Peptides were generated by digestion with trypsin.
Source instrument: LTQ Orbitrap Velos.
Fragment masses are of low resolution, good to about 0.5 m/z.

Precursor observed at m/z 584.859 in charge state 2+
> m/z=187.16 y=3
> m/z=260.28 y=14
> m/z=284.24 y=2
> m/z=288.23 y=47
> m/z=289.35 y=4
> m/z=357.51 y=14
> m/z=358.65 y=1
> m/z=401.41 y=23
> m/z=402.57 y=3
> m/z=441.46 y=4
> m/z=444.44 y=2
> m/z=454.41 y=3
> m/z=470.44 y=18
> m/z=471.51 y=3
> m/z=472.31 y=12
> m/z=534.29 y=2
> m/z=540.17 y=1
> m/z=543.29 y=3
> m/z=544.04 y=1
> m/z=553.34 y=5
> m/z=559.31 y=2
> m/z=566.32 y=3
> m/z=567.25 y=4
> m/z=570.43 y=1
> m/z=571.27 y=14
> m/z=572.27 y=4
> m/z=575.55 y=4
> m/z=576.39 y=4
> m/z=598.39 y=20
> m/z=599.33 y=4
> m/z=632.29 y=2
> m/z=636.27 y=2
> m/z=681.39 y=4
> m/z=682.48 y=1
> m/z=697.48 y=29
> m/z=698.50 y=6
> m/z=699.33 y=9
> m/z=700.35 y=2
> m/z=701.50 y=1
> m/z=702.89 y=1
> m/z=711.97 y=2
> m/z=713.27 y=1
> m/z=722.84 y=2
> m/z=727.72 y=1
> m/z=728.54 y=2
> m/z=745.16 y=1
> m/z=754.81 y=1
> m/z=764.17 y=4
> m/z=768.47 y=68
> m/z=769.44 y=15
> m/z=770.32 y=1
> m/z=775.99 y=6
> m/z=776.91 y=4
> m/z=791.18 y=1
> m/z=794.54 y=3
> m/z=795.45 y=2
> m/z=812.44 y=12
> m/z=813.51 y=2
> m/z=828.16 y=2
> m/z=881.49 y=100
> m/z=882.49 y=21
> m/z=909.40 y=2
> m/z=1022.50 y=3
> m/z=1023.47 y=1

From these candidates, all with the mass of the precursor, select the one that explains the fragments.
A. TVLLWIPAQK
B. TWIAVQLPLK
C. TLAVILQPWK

B - TWIAVQLPLK. b and y ions that find a matching peak: 2 for A, 17 for B and 2 for C.

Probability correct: 99%
Peaks accounted for: 260.28 y2 | 288.23 b2 | 357.51 y3 | 358.65 y3 M+1 | 401.41 b3 | 402.57 b3 M+1 | 441.46 y8(2+) | 454.41 b4-H2O | 470.44 y4 | 471.51 y4 M+1 | 472.31 b4 | 534.29 y9(2+) | 543.29 a5 | 553.34 b5-H2O | 571.27 b5 | 572.27 b5 M+1 | 598.39 y5 | 599.33 y5 M+1 | 681.39 b6-H2O | 697.48 y6 | 698.50 y6 M+1 | 699.33 b6 | 700.35 b6 M+1 | 768.47 y7 | 769.44 y7 M+1 | 794.54 b7-H2O | 812.44 b7 | 813.51 b7 M+1 | 881.49 y8 | 882.49 y8 M+1 | 1022.50 b9 | 1023.47 b9 M+1